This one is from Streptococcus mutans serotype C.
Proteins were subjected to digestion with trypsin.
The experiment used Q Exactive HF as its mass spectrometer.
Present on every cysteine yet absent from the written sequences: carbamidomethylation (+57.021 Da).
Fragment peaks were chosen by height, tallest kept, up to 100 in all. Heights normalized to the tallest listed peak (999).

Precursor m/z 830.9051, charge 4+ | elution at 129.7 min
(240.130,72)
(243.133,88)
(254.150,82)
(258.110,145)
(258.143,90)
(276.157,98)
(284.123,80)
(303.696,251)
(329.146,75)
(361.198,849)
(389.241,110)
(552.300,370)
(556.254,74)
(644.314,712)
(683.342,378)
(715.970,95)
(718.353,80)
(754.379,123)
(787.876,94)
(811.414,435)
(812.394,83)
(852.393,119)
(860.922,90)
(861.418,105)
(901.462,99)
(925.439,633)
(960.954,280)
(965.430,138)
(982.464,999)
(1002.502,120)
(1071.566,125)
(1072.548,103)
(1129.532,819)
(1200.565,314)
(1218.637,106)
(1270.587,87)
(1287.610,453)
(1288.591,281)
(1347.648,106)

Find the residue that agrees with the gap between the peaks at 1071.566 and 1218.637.
The separation is 147.071, consistent with phenylalanine (F) at residue mass 147.068.

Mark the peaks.
276.157 = y2 +EK; 389.241 = y3 +L; 552.300 = y4 +Y; 683.342 = y5 +M; 754.379 = y6 +A; 811.414 = y7 +G; 925.439 = y8 +N; 982.464 = y9 +G; 1129.532 = y10 +F; 1200.565 = y11 +A; 1287.610 = y12 +S; 644.314 = y12(2+); 1071.566 = b10; 1218.637 = b11 +F; 860.922 = b16(2+); 960.954 = b18(2+) +EA; 258.143 = y2-18; 965.430 = y9-17; 1270.587 = y12-17; 787.876 = b15-18(2+); 852.393 = b16-17(2+); 243.133 = internal LE; 258.110 = internal QE; 329.146 = internal QEA; 861.418 = b16(2+) iso1

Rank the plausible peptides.
VDKKEDLTAAFESASQEALSAFGNGAMYLEK
Chance of being right: 0.99
Runners-up: none in contention